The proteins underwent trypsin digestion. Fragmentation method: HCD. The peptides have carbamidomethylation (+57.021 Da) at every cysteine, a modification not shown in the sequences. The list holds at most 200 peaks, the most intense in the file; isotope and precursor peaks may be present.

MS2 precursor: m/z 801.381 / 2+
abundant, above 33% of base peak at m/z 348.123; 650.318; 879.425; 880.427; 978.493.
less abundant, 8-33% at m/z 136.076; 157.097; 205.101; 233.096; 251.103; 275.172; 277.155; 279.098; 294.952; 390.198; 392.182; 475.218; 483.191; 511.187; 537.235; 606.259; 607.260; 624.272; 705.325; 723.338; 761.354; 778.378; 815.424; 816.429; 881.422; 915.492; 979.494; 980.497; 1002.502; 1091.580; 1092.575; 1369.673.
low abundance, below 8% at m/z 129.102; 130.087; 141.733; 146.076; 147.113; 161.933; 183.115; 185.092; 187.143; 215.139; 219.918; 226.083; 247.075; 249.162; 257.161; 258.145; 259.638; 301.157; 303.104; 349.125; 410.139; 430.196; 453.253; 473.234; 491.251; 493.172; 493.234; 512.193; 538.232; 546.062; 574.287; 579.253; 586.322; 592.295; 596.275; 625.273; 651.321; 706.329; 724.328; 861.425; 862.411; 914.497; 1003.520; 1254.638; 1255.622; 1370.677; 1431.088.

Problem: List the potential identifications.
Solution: TMDYLVTQIM(+15.99)DQK
Reliability: confident

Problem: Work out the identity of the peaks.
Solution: 129.10 y1-H2O, 130.09 y1-NH3, 136.08 imm Y, 147.11 y1, 205.10 a2, 233.10 b2, 247.08 int MD, 249.16 int YL-CO, 251.10 int DY-CO, 257.16 y2-H2O, 258.15 y2-NH3, 275.17 y2, 277.16 int YL, 279.10 int DY, 348.12 b3, 349.13 b3 13C, 390.20 y3, 392.18 int DYL, 410.14 int MDY, 473.23 y4-CH4SO, 483.19 a4, 491.25 int DYLV, 493.17 b4-H2O, 511.19 b4, 512.19 b4 13C, 537.24 y4, 586.32 y5-CH4SO, 596.28 a5, 606.26 b5-H2O, 607.26 b5-H2O 13C, 624.27 b5, 625.27 b5 13C, 650.32 y5, 651.32 y5 13C, 705.33 b6-H2O, 706.33 b6-H2O 13C, 723.34 b6, 761.35 y6-NH3, 778.38 y6, 815.42 y7-CH4SO, 816.43 y7-CH4SO 13C, 879.43 y7, 880.43 y7 13C, 914.50 y8-CH4SO, 978.49 y8, 979.49 y8 13C, 980.50 y8 13C2, 1091.58 y9, 1092.58 y9 13C, 1254.64 y10, 1369.67 y11, 1370.68 y11 13C

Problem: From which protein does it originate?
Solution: Germinal-center associated nuclear protein (MCM3AP, O60318), residues 700 to 712.